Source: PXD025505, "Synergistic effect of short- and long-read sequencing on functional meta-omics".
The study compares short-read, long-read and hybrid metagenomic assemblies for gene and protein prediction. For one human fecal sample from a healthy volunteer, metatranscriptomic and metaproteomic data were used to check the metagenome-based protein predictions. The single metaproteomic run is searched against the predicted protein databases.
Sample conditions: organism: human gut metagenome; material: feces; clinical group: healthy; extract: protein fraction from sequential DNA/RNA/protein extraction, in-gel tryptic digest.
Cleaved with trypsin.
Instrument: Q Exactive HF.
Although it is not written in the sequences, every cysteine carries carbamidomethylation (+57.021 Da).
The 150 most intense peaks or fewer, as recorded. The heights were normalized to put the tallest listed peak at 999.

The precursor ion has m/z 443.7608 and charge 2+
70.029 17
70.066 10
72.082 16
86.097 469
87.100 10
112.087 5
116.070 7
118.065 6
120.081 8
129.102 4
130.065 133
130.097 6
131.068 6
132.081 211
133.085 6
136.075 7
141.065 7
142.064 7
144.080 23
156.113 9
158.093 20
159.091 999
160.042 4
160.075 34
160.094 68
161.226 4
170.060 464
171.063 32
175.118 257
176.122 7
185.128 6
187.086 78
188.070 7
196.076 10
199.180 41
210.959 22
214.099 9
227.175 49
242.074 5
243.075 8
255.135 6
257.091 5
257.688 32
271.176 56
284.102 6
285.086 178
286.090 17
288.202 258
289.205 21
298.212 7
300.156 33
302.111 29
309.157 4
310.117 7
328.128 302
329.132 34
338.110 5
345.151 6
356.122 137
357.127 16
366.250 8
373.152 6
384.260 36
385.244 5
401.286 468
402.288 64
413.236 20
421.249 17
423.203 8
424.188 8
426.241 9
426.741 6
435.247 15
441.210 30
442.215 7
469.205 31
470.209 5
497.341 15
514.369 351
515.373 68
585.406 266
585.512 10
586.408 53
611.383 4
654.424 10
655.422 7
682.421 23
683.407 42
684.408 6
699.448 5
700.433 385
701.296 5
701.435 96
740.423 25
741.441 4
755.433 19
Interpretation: WN[Deamidated]ALLLR (99%)
PTMs: deamidation on N2; Monoisotopic mass: 885.5072 Da; Precursor mass error: -0.2 ppm; Intensity explained: 73%; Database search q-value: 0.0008; Neutral mass: 885.507 Da
Fragment annotation:
- 159.091: immonium W
- 86.097: immonium L/I
- 401.286: y3
- 700.433: y6
- 514.369: y4
- 585.406: y5
- 288.202: y2
- 175.118: y1
- 285.086: b2-NH3
- 356.122: b3-NH3
- 701.435: y6 iso1
- 160.094: immonium W iso1
- 515.373: y4 iso1
- 402.288: y3 iso1
- 271.176: y2-NH3
- 586.408: y5 iso1
- 227.175: int. LL
- 683.407: y6-NH3
- 199.180: int. LL-CO
- 384.260: y3-NH3
- 300.156: int. N[Deamidated]AL
- 257.688: y4++
- 469.205: b4-NH3
- 302.111: b2
- 289.205: y2 iso1
- 413.236: int. N[Deamidated]ALL
- 158.093: y1-NH3
- 286.090: b2-NH3 iso1
- 357.127: b3-NH3 iso1
- 497.341: y4-NH3
- 435.247: precursor-NH3++
- 87.100: immonium L/I iso1
- 176.122: y1 iso1
- 298.212: int. ALL
- 284.102: b2-H2O
- 684.408: y6-NH3 iso1
- 185.128: int. AL
- 373.152: b3
- 345.151: a3
- 112.087: immonium R-NH3
- 470.209: b4-NH3 iso1